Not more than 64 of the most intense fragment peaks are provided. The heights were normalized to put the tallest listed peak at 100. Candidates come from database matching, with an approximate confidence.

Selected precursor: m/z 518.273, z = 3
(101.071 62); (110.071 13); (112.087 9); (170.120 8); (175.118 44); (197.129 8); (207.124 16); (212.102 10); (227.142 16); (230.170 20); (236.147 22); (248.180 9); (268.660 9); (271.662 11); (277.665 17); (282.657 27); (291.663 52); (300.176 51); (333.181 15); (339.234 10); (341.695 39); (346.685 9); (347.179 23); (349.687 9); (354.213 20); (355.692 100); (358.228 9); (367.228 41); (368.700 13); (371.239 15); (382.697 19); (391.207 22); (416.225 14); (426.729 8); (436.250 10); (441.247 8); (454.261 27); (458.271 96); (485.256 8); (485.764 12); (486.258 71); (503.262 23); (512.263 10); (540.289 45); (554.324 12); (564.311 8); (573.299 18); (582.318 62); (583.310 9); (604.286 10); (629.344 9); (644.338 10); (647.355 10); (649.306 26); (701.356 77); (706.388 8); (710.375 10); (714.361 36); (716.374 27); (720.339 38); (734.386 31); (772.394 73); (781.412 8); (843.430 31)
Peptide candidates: {"[TMT6plex]-HSQQAAGADSPVR": 0.99}
Calculated monoisotopic mass: 1551.7957 Da | Explained intensity: 60% | Bonds covered: 11 of 12 | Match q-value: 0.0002 | Protein's organism: Gallus gallus | Observed mass: 1551.797 Da | Stretches of unproven order: P11-V12
Peak annotations: 101.071 immonium Q, 110.071 immonium H, 112.087 immonium R-NH3, 175.118 y1, 197.129 int PV, 230.170 whole tag, 282.657 b3-H2O^2+, 291.663 b3^2+, 339.234 a1, 346.685 b4-H2O^2+, 347.179 b4-NH3^2+, 354.213 y3-NH3, 355.692 b4^2+, 367.228 b1, 371.239 y3, 382.697 b5-NH3^2+, 391.207 b5^2+, 426.729 b6^2+, 436.250 b2-H2O, 441.247 y4-NH3, 454.261 b2, 458.271 y4, 512.263 precursor-H2O^3+, 554.324 a3, 564.311 b3-H2O, 573.299 y5, 582.318 b3, 644.338 y6, 701.356 y7, 710.375 b4, 772.394 y8, 781.412 b5, 843.430 y9

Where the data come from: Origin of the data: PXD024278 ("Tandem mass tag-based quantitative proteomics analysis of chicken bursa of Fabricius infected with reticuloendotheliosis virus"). The biological source of the sample is Gallus gallus. Conditions of this sample: strain: specific-pathogen-free chicken; material: bursa of Fabricius; fraction: 5. The protease used was trypsin. Mass spectrometer Q Exactive Plus, fragmentation HCD.